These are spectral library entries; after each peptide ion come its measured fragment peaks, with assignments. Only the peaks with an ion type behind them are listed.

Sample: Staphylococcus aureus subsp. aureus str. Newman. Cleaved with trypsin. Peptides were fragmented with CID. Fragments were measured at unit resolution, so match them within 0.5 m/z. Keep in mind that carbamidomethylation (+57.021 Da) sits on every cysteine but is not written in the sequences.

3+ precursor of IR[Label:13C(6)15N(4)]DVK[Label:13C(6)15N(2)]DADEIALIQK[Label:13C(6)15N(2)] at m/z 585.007
266.19 (276) = y2-NH3
373.30 (282) = b6++
395.21 (540) = b3
494.40 (452) = b4
509.41 (579) = y4
623.10 (772) = b11++
630.46 (538) = b5 or y11++
670.51 (296) = b12-H2O++
693.62 (999) = y6
735.84 (526) = b13++
745.46 (271) = b6
800.19 (381) = b14++
822.66 (706) = y7
937.74 (364) = y8
Probability correct: 98%

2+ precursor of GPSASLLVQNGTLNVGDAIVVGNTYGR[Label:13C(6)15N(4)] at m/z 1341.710
677.42 (705) = y6
678.36 (164) = y6 isotope
776.46 (718) = y7
875.51 (807) = y8
876.52 (164) = y8 isotope
988.64 (310) = y9
1059.68 (573) = y10
1174.80 (155) = y11
1231.71 (999) = y12
1232.75 (269) = y12 isotope
1238.84 (134) = b13
1330.85 (162) = y13
1444.89 (824) = y14
1445.88 (325) = y14 isotope
1451.88 (304) = b15
1557.85 (195) = y15
1558.88 (188) = y15 isotope
1659.00 (185) = y16
1660.11 (145) = y16 isotope
1716.15 (364) = y17
1717.04 (424) = y17 isotope
1830.12 (284) = y18
1831.03 (343) = y18 isotope
1890.16 (146) = b20-NH3
1907.13 (158) = b20
1941.13 (295) = y19-NH3
1942.14 (334) = y19-NH3 isotope
1958.20 (370) = y19
1959.05 (297) = y19 isotope
Probability correct: 99%

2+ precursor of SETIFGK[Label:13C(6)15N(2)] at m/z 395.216
189.05 (102) = a2
199.03 (12) = b2-H2O
212.14 (12) = y2
217.04 (204) = b2
318.17 (30) = b3
359.19 (47) = y3
386.22 (999) = p-H2O++
413.21 (16) = b4-H2O
472.32 (63) = y4
555.39 (22) = y5-H2O
560.32 (13) = b5-H2O
573.41 (636) = y5
Probability correct: 99%

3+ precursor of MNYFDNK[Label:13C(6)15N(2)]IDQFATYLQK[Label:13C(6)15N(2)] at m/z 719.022
246.12 (56) = b2
409.28 (65) = b3
637.48 (57) = y15+++
639.55 (101) = b10++
660.38 (117) = y5
731.45 (201) = y6
732.47 (64) = y6 isotope
743.04 (103) = y12++
800.66 (248) = y13++
873.90 (436) = y14++
878.51 (151) = y7
955.70 (999) = y15++
1012.85 (295) = y16++
Probability correct: 99%

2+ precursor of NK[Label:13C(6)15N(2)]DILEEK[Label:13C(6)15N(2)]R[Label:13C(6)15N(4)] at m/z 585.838
234.12 (58) = b2-NH3
251.17 (74) = b2
321.25 (163) = y2
366.20 (87) = b3
450.28 (79) = y3
479.26 (68) = b4
528.85 (101) = y8++
561.27 (96) = y4-H2O
576.53 (999) = p-H2O++
692.47 (228) = y5
805.59 (286) = y6
850.53 (116) = b7
920.61 (441) = y7
Probability correct: 99%

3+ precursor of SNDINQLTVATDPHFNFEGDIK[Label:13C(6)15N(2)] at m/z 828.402
317.21 (93) = b3
672.43 (81) = b6
714.40 (81) = y12++
750.04 (465) = y13++
799.69 (269) = y14++ or y21+++
850.20 (479) = y15++
906.45 (335) = y16++
977.46 (98) = y8
985.79 (113) = b9
1027.77 (999) = y18++
1084.33 (250) = y19++
1141.85 (317) = y20++
1211.79 (157) = y10
1212.78 (92) = y10 isotope
Probability correct: 99%